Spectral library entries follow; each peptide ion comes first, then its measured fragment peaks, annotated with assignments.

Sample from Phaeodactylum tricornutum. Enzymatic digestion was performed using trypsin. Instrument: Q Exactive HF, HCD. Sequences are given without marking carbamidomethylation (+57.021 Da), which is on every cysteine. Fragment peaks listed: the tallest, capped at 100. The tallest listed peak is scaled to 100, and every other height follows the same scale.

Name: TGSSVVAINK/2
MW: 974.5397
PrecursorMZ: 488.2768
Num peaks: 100
101.071 12
102.055 18
110.071 37
112.087 7
113.072 7
115.087 6
116.071 4
120.081 92
125.071 5
127.051 6
127.087 18
128.107 35
129.066 13
129.102 100 y1-18
129.112 5
130.087 32 y1-17
131.081 30 a2
136.076 60
141.066 12 b2-18
141.103 11
143.118 12
145.061 5
147.113 40 y1
155.081 6
155.117 10
157.062 4
157.096 5
158.092 13
159.076 45 b2
159.113 5
167.080 4
171.113 7
171.149 15
173.091 6
173.129 11
175.119 70
177.102 5
181.061 4
181.097 4
183.113 6
185.055 6
185.092 11
187.144 4
191.083 4
197.129 5
199.072 4
199.108 5
199.144 5
200.103 4
201.123 10
203.103 5
209.778 10
212.104 4
215.138 19
226.119 21
227.103 5
228.098 4 b3-18
228.135 6
231.096 4
232.141 5
240.134 4
243.136 4
244.130 20 y2-17
244.163 5
255.146 16
256.129 4
258.145 14
261.156 45 y2
270.108 4
270.181 4 internal-VVA
272.171 37
276.159 4
285.157 4
297.121 5
297.157 4
302.179 4
341.146 5
343.209 18
357.214 6 y3-17
374.239 13 y3
391.183 5
396.184 4
403.232 4
412.225 4
414.205 4
418.994 5
445.278 19 y4
458.236 14
544.346 25 y5
545.257 6
555.325 7
602.338 5
630.279 28
634.319 4
669.359 6
687.343 4
701.319 20
729.388 5
730.451 4 y7
826.439 6
Match confidence: 99%

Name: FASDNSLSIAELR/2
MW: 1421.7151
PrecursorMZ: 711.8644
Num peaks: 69
100.076 2
101.071 5
102.056 5 imm E
103.055 4
105.066 9
110.071 4
112.076 3
115.086 3
120.081 100 imm F
127.087 5
129.103 24
130.086 14
133.062 3
136.076 21
141.066 3 internal-AS-18
141.102 2
143.118 3
147.113 12
158.093 3 y1-17
159.077 4 internal-AS
159.091 4
166.089 2
167.081 3
169.133 3
173.128 3 internal-SL-28
175.119 33 y1
181.060 5
183.113 4 internal-SL-18
183.150 3
185.092 3
186.124 2
187.108 4
191.118 31 a2
197.128 3
199.071 3
199.108 3
199.180 3
201.124 35 internal-SL
203.066 4 internal-SD
212.104 4
215.139 3
216.098 23
219.113 27 b2
229.119 12
234.145 4
244.093 4
246.182 3
256.092 3
288.203 28 y2
302.186 6
312.153 3
314.170 2 internal-IAE
317.109 3 internal-SDN
329.182 3
377.107 2
417.245 5 y3
488.282 12 y4
601.363 13 y5
688.401 44 y6
721.353 3
764.350 3
801.488 20 y7
858.486 3
888.528 18 y8
1002.558 14 y9
1117.588 5 y10
1204.629 27 y11
1205.617 15
1275.599 3
Match confidence: 99%

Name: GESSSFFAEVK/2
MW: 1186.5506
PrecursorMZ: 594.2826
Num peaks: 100
101.071 6
102.056 24 imm E
110.071 9
112.087 5
116.070 4
120.081 100 imm F
124.040 14
125.071 5
127.087 16
129.066 8
129.102 93 y1-18
129.112 6
130.049 5
130.065 5
130.086 39 y1-17
135.132 4
136.076 72
141.066 48
141.101 6
143.118 9
147.076 7
147.112 45 y1
155.081 8
157.134 7
158.093 6
159.076 56 a2
159.091 10
159.113 7
169.099 4
169.134 7
171.113 5
171.150 5
173.092 6
173.128 8
175.119 44
183.077 5
183.113 6
185.092 6
185.164 4
186.088 7
187.071 37 b2
197.128 16
199.071 5
199.180 16
200.140 4
201.088 5
201.123 17
203.067 5
204.134 17
207.113 7
210.125 7
212.104 9
213.087 5
215.138 6
226.118 8
231.113 7
235.107 8
240.096 5
240.134 6
242.150 4
244.166 24
246.181 18 y2
256.093 5 b3-18
263.140 6
269.124 5
271.177 14
274.103 6 b3
276.134 7
277.114 4
282.109 7
282.217 6
288.203 6
295.146 7
297.119 5
297.155 5
299.173 7
300.119 6
302.202 6
312.156 8
322.188 6
348.155 8 internal-FAE
357.069 5
366.178 5 internal-FFA
396.149 4
406.194 8
446.259 17 y4
468.238 5
498.227 5
529.299 6
576.307 5 y5-17
588.320 4
596.333 6
663.330 6
740.393 7 y6
778.359 7
827.417 8 y7
901.463 4
914.465 7 y8
964.432 5
1001.502 5 y9
Match confidence: 99%

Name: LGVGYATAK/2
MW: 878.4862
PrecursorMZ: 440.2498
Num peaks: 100
102.055 3
103.054 2
110.071 14
115.086 3
120.071 3
120.081 81
127.086 3
129.092 2
129.102 34 y1-18
130.086 10 y1-17
136.075 25 imm Y
138.090 2
139.050 2
141.101 2
143.117 8 a2
147.113 15 y1
155.081 3
155.117 3
157.096 2
157.133 2
158.092 8
169.096 2
169.133 2
171.076 2
171.112 10 b2
173.127 2
175.119 21
178.130 2
181.097 2
183.112 2
183.149 3
185.092 3
191.118 16
193.096 3
201.123 3 y2-17
209.948 3
210.027 2
213.963 2
218.149 9 y2
219.113 9
221.091 4
226.117 3
253.164 3
260.195 2
263.137 3
264.073 2
269.123 2
272.170 20
280.165 6
284.152 2
288.202 2
292.127 3
294.128 3
302.189 3
302.641 11
303.137 2
303.177 2
317.153 7
319.196 13 y3
324.652 3
332.657 3
339.671 2
340.156 3
345.214 2
346.172 2
362.172 4
372.225 2 y4-18
375.166 3
379.186 12
379.681 7
388.134 4
388.191 100
389.186 22
390.232 9 y4
393.177 3
400.687 3
401.194 7
401.694 7
409.203 15
409.696 10
410.203 45
418.207 40
431.214 8
444.282 16
448.215 2
503.282 2
529.297 2
545.328 2
591.347 2
610.318 20 y6
640.261 3
659.373 3
710.379 2
730.404 3
766.408 10 y8
767.401 3
769.364 2
841.484 13
842.477 4
909.308 2
Match confidence: 99%

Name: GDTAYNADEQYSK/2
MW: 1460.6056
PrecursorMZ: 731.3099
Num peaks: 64
101.071 18 imm Q
110.071 12
112.087 18
115.086 12
121.004 10
127.050 15
127.087 79
129.102 100 y1-18
130.086 18 y1-17
136.075 61 imm Y
145.096 10
147.112 37 y1
157.097 15
158.091 10
161.568 8
164.803 10
171.008 11
173.055 11 b2
175.119 98
181.096 20
181.894 10
185.092 14
187.143 13
198.005 10
199.070 20
207.113 14
210.622 13
228.097 12
228.134 14
234.144 16 y2
246.156 84
256.093 76 b3-18
258.107 9
274.101 45 b3
282.106 12
299.138 17
301.115 14 internal-NAD
303.176 11
327.128 16 b4-18
357.185 22
375.199 12
384.142 11
397.207 23 y3
431.187 68
444.177 15
448.705 10
489.241 10
586.224 9
654.315 16 y5
655.312 17
675.338 57
698.324 12
702.317 12
774.406 38
839.433 39
840.372 16 y7
903.433 44
954.409 14 y8
1009.805 13
1051.466 15
1074.523 18
1117.472 15 y9
1189.535 73
1465.691 13
Match confidence: 99%